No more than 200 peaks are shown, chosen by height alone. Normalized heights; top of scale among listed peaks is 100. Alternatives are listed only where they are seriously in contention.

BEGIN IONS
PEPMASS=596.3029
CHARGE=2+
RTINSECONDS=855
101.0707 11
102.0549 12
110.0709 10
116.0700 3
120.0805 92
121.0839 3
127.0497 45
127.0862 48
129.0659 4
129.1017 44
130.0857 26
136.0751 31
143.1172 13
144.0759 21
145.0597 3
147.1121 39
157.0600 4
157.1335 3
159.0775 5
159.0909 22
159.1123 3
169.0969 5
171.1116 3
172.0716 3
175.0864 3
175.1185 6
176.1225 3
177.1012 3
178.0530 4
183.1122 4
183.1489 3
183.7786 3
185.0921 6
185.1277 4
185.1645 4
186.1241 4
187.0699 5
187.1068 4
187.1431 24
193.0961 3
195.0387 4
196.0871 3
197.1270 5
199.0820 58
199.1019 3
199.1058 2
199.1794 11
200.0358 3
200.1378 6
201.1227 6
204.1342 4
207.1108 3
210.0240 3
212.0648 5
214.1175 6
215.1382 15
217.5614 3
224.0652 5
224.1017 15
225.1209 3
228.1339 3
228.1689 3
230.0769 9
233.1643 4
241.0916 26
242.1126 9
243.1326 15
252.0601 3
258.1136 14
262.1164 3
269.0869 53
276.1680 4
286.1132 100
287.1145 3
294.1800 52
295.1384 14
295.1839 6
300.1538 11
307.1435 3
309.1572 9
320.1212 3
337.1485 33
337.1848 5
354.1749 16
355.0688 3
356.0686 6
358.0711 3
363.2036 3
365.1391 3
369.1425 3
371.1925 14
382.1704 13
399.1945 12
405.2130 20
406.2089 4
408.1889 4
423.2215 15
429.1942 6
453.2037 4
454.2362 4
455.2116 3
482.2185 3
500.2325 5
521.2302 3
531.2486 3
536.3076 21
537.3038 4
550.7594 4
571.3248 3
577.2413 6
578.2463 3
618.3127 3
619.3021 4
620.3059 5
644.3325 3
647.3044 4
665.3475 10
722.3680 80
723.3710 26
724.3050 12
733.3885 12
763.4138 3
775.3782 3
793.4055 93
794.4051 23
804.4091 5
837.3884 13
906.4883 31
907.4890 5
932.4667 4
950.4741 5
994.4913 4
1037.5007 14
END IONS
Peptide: (+57.02)-NNLAGELEFK, 80%
Interpreted peaks: internal-AG-CO 101.0707, immonium E 102.0549, immonium F 120.0805, immonium F iso1 121.0839, internal-AG 129.0659, y1-H2O 129.1017, y1-NH3 130.0857, a1 144.0759, y1 147.1121, internal-LA-CO 157.1335, internal-GE-CO 159.0775, b1 172.0716, internal-LA 185.1277, internal-GE 187.0699, internal-NL-CO 200.1378, internal-EL-CO 215.1382, internal-EL-H2O 225.1209, internal-NL 228.1339, internal-EL 243.1326, b2-NH3 269.0869, y2-H2O 276.1680, b2 286.1132, b2 iso1 287.1145, y2 294.1800, y2 iso1 295.1839, internal-GEL 300.1538, internal-LAGE 371.1925, b3-NH3 382.1704, b3 399.1945, y3-H2O 405.2130, y3 423.2215, internal-GELE 429.1942, b4-NH3 453.2037, y4 536.3076, y5 665.3475, y6 722.3680, y6 iso1 723.3710, y7 793.4055, y7 iso1 794.4051, y8 906.4883, y8 iso1 907.4890

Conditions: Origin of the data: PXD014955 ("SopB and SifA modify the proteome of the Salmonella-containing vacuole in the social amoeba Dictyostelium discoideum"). Species in the dataset: Dictyostelium discoideum and Salmonella enterica subsp. enterica serovar Typhimurium str. 14028S. Sample details: fraction: gel slice 7. Digestion: trypsin. These are HCD spectra acquired on Q Exactive.